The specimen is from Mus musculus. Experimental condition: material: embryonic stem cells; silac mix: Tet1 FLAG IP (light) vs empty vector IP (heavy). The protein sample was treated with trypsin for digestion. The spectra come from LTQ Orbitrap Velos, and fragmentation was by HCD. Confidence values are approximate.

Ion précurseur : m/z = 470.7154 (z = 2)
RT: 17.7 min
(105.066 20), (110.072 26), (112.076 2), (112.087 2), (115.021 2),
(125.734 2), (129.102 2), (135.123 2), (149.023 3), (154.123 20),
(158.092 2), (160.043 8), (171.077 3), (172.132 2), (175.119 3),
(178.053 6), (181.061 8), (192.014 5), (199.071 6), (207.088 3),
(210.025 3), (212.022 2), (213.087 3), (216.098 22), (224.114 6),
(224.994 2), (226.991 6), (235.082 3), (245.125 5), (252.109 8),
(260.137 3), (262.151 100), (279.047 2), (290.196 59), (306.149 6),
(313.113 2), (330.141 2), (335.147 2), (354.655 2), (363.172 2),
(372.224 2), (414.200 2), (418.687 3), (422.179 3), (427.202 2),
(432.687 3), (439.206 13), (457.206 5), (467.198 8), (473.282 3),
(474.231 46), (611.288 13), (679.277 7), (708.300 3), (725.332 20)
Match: SQNHPDSR (very high, 99%)
Calculated monoisotopic mass: 939.4159 Da | Precursor mass error: +0.4 ppm | Share of listed intensity explained: 64% | Backbone bonds with an ion: 6 of 7 | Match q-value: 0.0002 | From protein: DNA mismatch repair protein Msh6 (Msh6, P54276) | Taxon: Mus musculus | Observed mass: 939.416 Da | Residues the ladder does not order: P5-D6
Peak labels:
H immonium 110.072
R-NH3 immonium 112.087
y1-NH3 158.092
y1 175.119
b2-NH3 199.071
PD internal 213.087
b2 216.098
NH-CO internal 224.114
y2-NH3 245.125
NH internal 252.109
y2 262.151
y5++ 306.149
b3-NH3 313.113
b3 330.141
y6-NH3++ 354.655
y6++ 363.172
y7-NH3++ 418.687
y7++ 427.202
a4 439.206
y4-NH3 457.206
b4 467.198
y4 474.231
y5 611.288
b6 679.277
y6-NH3 708.300
y6 725.332